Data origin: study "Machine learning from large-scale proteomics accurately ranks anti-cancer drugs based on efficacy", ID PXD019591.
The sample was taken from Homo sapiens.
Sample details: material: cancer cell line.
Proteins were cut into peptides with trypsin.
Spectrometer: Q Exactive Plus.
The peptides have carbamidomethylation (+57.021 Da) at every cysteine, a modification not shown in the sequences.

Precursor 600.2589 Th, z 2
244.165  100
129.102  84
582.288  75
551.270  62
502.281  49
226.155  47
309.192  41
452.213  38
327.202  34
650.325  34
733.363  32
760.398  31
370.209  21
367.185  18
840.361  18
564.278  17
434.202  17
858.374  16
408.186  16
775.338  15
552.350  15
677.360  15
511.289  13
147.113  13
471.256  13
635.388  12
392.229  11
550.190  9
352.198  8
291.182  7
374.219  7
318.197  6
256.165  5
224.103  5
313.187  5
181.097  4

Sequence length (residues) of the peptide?
Residues: 9.

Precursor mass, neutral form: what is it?
Applying (m/z − 1.00728) × 2 yields 1198.503 Da.

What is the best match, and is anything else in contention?
[Gln->pyro-Glu]-QEKT[Phospho]PKT[Phospho]PK - high

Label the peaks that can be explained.
- 129.102: y1-H2O
- 147.113: y1
- 226.155: y2-H2O
- 244.165: y2
- 327.202: y3-H3PO4
- 367.185: y6-H3PO4++
- 452.213: b4-H3PO4
- 550.190: b4
- 551.270: precursor-H3PO4++
- 552.350: y5-H3PO4
- 650.325: y5
- 677.360: b6-H3PO4
- 733.363: y6-H3PO4
- 775.338: b6
- 858.374: b7-H3PO4

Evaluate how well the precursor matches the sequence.
We calculate m/z 600.2591, so the error is -0.3 ppm.

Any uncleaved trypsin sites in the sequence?
The chain stayed uncut after K3 and K6, which makes 2.

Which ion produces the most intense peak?
Identity of m/z 244.165: y2 - the last 2 residues (PK), charge 1+.